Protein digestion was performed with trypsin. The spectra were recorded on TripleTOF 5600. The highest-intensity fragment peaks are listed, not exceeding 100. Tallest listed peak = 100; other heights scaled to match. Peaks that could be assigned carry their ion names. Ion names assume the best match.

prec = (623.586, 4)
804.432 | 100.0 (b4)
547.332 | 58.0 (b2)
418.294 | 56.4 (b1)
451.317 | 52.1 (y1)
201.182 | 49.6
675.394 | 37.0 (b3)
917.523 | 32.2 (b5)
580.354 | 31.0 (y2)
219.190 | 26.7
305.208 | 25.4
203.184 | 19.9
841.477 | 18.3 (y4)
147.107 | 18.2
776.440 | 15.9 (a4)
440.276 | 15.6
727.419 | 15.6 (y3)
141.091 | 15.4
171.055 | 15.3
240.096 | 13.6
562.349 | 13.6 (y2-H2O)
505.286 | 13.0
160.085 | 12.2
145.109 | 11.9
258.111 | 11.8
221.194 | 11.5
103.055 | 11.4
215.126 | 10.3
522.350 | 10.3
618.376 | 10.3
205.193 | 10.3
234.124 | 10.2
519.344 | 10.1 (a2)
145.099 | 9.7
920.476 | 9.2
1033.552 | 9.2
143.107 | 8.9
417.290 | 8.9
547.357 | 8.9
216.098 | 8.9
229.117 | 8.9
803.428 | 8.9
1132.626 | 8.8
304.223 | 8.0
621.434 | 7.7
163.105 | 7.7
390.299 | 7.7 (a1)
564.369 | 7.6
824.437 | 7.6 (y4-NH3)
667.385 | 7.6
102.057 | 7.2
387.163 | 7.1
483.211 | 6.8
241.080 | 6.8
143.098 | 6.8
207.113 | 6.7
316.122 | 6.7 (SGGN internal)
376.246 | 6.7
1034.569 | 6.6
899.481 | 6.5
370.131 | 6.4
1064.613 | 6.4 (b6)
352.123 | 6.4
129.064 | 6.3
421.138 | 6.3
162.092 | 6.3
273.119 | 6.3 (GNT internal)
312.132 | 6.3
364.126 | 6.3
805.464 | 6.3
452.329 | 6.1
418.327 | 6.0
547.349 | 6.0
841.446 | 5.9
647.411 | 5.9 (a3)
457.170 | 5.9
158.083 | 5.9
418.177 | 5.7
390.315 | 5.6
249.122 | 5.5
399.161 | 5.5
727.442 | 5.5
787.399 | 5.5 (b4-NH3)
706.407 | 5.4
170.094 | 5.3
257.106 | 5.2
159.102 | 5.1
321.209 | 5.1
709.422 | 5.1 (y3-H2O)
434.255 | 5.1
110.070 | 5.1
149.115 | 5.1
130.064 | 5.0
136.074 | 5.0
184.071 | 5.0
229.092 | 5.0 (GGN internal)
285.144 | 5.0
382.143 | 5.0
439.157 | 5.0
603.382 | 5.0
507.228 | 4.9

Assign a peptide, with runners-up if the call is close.
[+304.2054]-LEQELFSGGNTGINFEK[+304.2054] - secure